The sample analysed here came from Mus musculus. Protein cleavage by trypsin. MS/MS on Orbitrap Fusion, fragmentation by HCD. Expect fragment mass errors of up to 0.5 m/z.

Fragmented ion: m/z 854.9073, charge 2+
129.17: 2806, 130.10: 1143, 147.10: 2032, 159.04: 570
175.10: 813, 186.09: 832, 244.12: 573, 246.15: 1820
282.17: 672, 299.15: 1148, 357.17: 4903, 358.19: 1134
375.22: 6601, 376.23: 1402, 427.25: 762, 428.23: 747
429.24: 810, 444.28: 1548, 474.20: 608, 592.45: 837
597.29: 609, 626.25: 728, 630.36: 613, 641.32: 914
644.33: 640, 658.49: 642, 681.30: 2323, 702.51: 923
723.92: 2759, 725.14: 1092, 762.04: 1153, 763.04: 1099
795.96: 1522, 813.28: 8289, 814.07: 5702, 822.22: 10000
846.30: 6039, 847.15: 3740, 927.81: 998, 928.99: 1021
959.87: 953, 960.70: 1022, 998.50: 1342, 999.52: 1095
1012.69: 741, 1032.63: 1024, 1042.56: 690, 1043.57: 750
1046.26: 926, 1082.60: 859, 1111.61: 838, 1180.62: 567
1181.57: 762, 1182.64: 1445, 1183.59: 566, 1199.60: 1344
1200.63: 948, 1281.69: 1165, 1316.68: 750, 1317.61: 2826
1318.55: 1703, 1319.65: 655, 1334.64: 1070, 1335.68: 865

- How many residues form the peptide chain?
  Residue count: 15.

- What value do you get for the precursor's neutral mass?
  First m/z − 1.00728, then × 2: 1707.800 Da.

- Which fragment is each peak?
  129.17 = y1-H2O, 147.10 = y1, 186.09 = b2, 246.15 = y2, 282.17 = b3-NH3, 299.15 = b3, 357.17 = y3-H2O, 375.22 = y3, 376.23 = y3 13C, 428.23 = b4, 626.25 = b6-H2O, 641.32 = y11 2+, 644.33 = b6, 846.30 = p-H2O 2+, 998.50 = b9-NH3, 1111.61 = b10-NH3, 1180.62 = y10, 1181.57 = b11-H2O, 1182.64 = b11-NH3, 1183.59 = b11-NH3 13C, 1199.60 = b11, 1200.63 = b11 13C, 1281.69 = y11, 1316.68 = b12-H2O, 1317.61 = b12-NH3, 1318.55 = b12-NH3 13C, 1334.64 = b12, 1335.68 = b12 13C

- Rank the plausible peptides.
  QGLETDNKELAC(diox)EVK (confidence 90%)

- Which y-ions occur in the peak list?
  y1, y2, y3, y10 and y11.

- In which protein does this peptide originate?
  Myosin-10 (Myh10, Q61879), residues 1227 to 1241.

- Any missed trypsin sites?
  n = 1; after K8.